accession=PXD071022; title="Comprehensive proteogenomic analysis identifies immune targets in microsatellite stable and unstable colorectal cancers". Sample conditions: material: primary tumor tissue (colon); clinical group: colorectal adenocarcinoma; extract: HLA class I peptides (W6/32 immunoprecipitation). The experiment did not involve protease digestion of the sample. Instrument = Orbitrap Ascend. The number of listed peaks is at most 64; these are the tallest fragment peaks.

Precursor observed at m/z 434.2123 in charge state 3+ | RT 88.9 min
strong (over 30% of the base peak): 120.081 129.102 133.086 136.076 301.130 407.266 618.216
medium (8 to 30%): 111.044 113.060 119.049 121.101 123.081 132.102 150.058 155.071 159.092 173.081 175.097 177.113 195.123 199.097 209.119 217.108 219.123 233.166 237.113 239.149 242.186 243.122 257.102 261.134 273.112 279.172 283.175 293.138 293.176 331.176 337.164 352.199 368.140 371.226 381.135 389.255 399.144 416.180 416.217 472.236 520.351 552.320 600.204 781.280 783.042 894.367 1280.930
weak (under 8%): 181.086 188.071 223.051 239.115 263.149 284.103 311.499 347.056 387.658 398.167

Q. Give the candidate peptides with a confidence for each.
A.
1. YHSDDYIKFL (prob. 99%)

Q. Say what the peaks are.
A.
- Y immonium, 136.076
- b5, 618.216
- b2, 301.130
- F immonium, 120.081
- y3, 407.266
- b6, 781.280
- y4, 520.351
- y3-H2O, 389.255
- b5-H2O, 600.204
- b7, 894.367
- y1, 132.102
- y2, 279.172
- internal YIKF, 552.320

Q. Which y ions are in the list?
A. y1, y2, y3 and y4.

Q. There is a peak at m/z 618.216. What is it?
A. The peak at m/z 618.216 is b5: the first 5 residues (YHSDD), charge 1+.

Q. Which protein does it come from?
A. Histone deacetylase 1 (HDAC1, Q13547), residues 67 to 76.

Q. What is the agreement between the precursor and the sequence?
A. The calculated m/z equals 434.2118; accordingly, the error equals +1.2 ppm.